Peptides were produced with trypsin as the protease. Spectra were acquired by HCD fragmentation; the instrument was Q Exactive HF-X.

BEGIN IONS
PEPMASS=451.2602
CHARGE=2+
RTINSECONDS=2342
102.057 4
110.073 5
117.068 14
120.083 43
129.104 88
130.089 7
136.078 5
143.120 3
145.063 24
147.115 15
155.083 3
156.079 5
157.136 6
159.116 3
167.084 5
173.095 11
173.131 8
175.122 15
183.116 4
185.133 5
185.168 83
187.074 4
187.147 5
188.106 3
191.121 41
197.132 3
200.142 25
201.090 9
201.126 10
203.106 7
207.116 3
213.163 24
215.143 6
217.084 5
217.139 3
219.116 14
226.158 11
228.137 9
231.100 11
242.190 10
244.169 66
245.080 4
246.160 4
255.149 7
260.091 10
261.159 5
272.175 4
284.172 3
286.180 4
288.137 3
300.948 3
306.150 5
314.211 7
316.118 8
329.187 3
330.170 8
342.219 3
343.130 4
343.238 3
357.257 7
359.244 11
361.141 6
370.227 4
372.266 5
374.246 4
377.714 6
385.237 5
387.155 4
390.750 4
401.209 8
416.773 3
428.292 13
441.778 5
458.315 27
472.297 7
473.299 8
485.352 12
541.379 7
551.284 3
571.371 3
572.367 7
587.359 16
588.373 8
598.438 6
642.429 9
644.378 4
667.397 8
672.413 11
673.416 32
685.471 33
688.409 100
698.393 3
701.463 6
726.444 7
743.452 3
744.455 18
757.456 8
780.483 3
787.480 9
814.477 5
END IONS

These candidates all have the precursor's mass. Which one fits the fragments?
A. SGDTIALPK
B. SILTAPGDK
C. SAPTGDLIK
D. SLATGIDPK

Answer: A (SGDTIALPK). Ion types: b and y; matched: 11 for A, 4 for B, 2 for C and 4 for D.

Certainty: confident
Annotation: 147.115 y(1), 244.169 y(2), 357.257 y(3), 428.292 y(4), 541.379 y(5), 642.429 y(6), 757.456 y(7), 814.477 y(8), 145.063 b(2), 260.091 b(3), 361.141 b(4), 129.104 y(1)-H2O, 130.089 y(1)-NH3, 226.158 y(2)-H2O, 370.227 y(7)-H2O²⁺, 343.130 b(4)-H2O, 117.068 a(2)